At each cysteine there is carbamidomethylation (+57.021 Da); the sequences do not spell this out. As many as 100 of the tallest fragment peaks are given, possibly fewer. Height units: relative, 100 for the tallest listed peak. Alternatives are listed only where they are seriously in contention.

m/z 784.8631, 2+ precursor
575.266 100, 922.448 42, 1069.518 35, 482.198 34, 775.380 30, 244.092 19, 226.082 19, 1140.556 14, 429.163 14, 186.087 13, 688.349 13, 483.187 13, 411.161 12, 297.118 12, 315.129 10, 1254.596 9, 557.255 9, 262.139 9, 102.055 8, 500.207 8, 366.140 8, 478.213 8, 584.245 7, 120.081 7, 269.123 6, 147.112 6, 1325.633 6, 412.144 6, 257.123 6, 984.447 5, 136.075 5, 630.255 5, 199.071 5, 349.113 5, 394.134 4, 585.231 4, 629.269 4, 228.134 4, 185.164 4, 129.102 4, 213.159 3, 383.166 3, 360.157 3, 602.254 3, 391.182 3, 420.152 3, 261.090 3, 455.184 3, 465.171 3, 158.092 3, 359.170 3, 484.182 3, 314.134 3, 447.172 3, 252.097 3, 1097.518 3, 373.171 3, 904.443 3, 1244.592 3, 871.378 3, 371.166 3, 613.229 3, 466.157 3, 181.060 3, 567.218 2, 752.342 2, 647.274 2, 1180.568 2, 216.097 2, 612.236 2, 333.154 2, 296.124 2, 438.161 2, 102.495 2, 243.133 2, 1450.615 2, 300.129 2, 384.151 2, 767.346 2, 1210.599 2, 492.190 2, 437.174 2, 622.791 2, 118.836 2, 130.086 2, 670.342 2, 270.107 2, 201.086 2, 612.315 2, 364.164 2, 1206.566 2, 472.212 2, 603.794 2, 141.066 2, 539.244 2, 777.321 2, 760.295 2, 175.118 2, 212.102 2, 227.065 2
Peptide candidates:
1. ENANAFFSLPSEDK - 0.99
PTMs: none
Molecular formula: C69H101N17O25
Theoretical neutral mass: 1567.7155 Da
Precursor mass error: -2.4 ppm
Intensity explained: 76%
Bonds covered: 12 of 13
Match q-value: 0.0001
Fragment matches: 102.055 (a1), 120.081 (immonium F), 129.102 (y1-H2O), 130.086 (y1-NH3), 147.112 (y1), 158.092 (internal-NA-CO), 186.087 (internal-NA), 216.097 (a2), 226.082 (b2-H2O), 227.065 (b2-NH3), 244.092 (b2), 257.123 (internal-ANA), 262.139 (y2), 296.124 (internal-PSE-H2O), 297.118 (b3-H2O), 300.129 (internal-NAN), 314.134 (internal-PSE), 315.129 (b3), 333.154 (internal-NAF), 371.166 (internal-NANA), 373.171 (y3-H2O), 391.182 (y3), 411.161 (b4-H2O), 412.144 (b4-NH3), 429.163 (internal-PSED), 472.212 (a5), 478.213 (y4), 482.198 (b5-H2O), 483.187 (b5-NH3), 500.207 (b5), 557.255 (y5-H2O), 575.266 (y5), 629.269 (b6-H2O), 630.255 (b6-NH3), 647.274 (b6), 670.342 (y6-H2O), 688.349 (y6), 775.380 (y7), 777.321 (b7-NH3), 904.443 (y8-H2O), 922.448 (y8), 1069.518 (y9), 1140.556 (y10), 1254.596 (y11), 1325.633 (y12)

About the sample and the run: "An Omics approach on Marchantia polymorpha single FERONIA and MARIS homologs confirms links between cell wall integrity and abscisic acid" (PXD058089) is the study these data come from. The sample originates from Marchantia polymorpha. Sample conditions: run type: fraction series; material: thallus with rhizoids; pooled conditions: Tak-1, Tak-2, Mpfer-1, Mpmri-1; extract: strong cation exchange fractionation; fraction: SCX fraction 5. Protein digestion was performed with trypsin. The mass spectrometer used was Q Exactive Plus, with HCD as the fragmentation method.